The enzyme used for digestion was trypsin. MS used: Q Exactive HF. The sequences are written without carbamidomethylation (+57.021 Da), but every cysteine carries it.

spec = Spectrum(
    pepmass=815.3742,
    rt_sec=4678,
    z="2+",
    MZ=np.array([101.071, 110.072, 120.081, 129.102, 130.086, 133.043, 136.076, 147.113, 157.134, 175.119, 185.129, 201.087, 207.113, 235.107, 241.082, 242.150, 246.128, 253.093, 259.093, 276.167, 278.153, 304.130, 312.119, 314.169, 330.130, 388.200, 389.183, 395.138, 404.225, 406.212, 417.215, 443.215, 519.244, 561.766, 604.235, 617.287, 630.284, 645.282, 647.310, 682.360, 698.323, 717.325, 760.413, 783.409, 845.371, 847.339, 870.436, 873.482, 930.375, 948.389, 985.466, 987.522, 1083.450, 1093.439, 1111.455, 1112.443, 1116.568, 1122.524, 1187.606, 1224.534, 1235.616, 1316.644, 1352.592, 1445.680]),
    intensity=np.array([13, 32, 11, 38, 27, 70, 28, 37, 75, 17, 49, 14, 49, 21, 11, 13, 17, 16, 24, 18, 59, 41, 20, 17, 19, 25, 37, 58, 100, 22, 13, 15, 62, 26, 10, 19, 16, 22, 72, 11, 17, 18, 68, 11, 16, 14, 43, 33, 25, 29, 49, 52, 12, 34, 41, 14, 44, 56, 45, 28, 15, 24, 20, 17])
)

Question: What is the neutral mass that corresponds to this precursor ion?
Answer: 1628.734 Da, which is the difference m/z − 1.00728 multiplied by 2.

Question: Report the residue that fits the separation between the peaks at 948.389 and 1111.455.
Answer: Observed difference: 163.066. Matching residue: tyrosine (Y). Residue mass: 163.063.

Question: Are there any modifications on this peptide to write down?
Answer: Nope.

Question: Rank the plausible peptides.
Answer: SFCLHDSTYLQMK
P(correct): 0.99

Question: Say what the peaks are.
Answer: immonium C(cam) at 133.043, y2 at 278.153, b3 at 395.138, y9 at 1122.524, y8 at 985.466, a2 at 207.113, y7 at 870.436, b9 at 1111.455, y1-18 at 129.102, y3-17 at 389.183, y1 at 147.113, b9-18 at 1093.439, immonium H at 110.072, b8 at 948.389, b10 at 1224.534, immonium Y at 136.076, y1-17 at 130.086, y9(2+) at 561.766, b8-18 at 930.375, y3-18 at 388.200, b5 at 645.282, y3 at 406.212, b2 at 235.107, b11 at 1352.592, a5 at 617.287, y11(2+) at 698.323, int HD at 253.093, y10 at 1235.616, b7 at 847.339, int LQ at 242.150, immonium Q at 101.071, a9 at 1083.450, immonium F at 120.081, y5 at 682.360, y6 at 783.409